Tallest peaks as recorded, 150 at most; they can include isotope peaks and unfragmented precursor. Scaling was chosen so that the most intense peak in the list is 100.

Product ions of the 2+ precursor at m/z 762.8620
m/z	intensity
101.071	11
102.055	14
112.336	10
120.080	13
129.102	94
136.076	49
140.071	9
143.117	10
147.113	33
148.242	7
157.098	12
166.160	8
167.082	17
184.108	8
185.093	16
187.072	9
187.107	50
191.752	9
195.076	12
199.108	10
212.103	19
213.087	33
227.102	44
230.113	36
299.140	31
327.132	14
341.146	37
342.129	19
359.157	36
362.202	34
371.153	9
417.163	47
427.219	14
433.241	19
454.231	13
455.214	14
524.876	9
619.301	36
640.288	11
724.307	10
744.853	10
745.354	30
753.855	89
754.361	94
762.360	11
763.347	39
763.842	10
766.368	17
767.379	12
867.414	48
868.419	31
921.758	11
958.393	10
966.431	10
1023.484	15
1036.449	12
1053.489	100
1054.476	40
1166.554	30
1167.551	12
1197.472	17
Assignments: 147.11 [y1], 362.20 [y3], 433.24 [y4], 619.30 [y6], 766.37 [y7], 867.41 [y8], 1053.49 [y10], 1166.55 [y11], 230.11 [b2], 359.16 [b3], 129.10 [y1-H2O], 1036.45 [y10-NH3], 212.10 [b2-H2O], 213.09 [b2-NH3], 341.15 [b3-H2O], 342.13 [b3-NH3], 454.23 [b4-H2O], 455.21 [b4-NH3], 640.29 [b6-H2O], 101.07 [a1], 753.86 [p-H2O^2], 754.36 [p-NH3^2], 187.07 [internal GE], 102.06 [E immonium], 120.08 [F immonium], 868.42 [y8 M+1], 1167.55 [y11 M+1]
Match: QTELGETFGEASQK [almost certain]
Modified residues: none; Molecular formula: C64H101N17O26; Monoisotopic mass: 1523.7104 Da; Matched intensity: 60%; Order not shown by the fragments: Q1-T2, G5-E6, G9-E10, S12-Q13

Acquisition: This sample is of Homo sapiens origin. Sample details: material: colorectal tissue, microdissected cells (FFPE); clinical group: cancer. The peptides result from digestion with trypsin. The fragments were produced by HCD.